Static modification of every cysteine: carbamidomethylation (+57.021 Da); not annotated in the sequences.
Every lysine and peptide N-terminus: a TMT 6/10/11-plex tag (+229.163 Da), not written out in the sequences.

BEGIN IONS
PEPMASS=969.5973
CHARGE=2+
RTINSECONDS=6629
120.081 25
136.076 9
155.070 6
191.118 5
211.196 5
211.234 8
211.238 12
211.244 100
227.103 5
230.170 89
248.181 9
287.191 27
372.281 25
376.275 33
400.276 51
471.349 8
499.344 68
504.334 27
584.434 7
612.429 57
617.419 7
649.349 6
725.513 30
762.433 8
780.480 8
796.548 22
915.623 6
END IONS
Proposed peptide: GLVLIAFSQYLQK
Reliability: very high
Other contenders: -
Mods: only the fixed ones | Formula: C87[13C]8H154N18[15N]2O22 | Backbone bonds with an ion: 10 of 12 | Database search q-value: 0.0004 | Source protein: Albumin (Alb, P07724) | Protein positions: 45-57
Ions assigned: 120.081 -> F immonium | 136.076 -> Y immonium | 230.170 -> cleaved tag | 287.191 -> b1 | 372.281 -> a2 | 376.275 -> y1 | 400.276 -> b2 | 471.349 -> a3 | 499.344 -> b3 | 504.334 -> y2 | 584.434 -> a4 | 612.429 -> b4 | 617.419 -> y3 | 725.513 -> b5 | 780.480 -> y4 | 796.548 -> b6

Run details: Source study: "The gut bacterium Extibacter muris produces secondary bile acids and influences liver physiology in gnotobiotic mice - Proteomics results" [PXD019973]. The sample was obtained from Mus musculus. Experimental condition: material: liver. The digestion used trypsin. The data come from Q Exactive HF.